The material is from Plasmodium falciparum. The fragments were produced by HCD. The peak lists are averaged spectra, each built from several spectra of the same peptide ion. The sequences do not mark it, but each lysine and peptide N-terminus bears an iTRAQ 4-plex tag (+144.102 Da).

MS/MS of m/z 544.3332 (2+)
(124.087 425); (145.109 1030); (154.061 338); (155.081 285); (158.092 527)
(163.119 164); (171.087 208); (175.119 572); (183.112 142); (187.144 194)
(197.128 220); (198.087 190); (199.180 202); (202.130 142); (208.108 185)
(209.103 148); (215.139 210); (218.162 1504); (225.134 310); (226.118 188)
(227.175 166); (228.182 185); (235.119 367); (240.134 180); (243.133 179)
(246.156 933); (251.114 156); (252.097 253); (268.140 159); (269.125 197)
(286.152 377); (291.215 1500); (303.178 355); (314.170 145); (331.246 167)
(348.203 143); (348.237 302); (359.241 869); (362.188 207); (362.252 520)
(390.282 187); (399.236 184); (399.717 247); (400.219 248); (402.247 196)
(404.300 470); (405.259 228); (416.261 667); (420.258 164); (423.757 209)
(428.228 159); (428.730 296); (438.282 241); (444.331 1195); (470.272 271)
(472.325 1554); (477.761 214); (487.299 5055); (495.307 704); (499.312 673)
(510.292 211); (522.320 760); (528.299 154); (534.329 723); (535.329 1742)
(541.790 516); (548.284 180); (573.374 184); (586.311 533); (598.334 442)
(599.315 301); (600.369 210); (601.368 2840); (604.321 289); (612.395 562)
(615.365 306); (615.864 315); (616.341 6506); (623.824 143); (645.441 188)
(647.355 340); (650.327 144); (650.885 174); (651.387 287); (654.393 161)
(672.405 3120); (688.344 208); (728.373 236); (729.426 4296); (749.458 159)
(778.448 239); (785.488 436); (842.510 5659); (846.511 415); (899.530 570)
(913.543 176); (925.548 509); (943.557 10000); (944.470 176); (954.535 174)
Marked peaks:
175.119 → y1 +R
303.178 → y2 +Q
416.261 → y3 +I
487.299 → y4 +A
616.341 → y5 +E
729.426 → y6 +I
842.510 → y7 +L
246.156 → b1 +T
359.241 → b2 +L
472.325 → b3 +I
601.368 → b4 +E
672.405 → b5 +A
785.488 → b6 +I
913.543 → b7 +Q
158.092 → y1-NH3
286.152 → y2-NH3
399.236 → y3-NH3
470.272 → y4-NH3
598.334 → y5-H2O
599.315 → y5-NH3
654.393 → b5-H2O
218.162 → a1
331.246 → a2
444.331 → a3
573.374 → a4
535.329 → precursor-H2O²⁺
199.180 → internal LI-CO
215.139 → internal IE-CO
227.175 → internal LI
243.133 → internal IE
314.170 → internal IEA
145.109 → whole tag
Possible identities:
- TLIEAIQR (firm, 99%)
Elemental formula: C45[13C]3H86N13[15N]O14 | Calculated mass: 1086.6519 Da | Cleavages seen: 7 of 7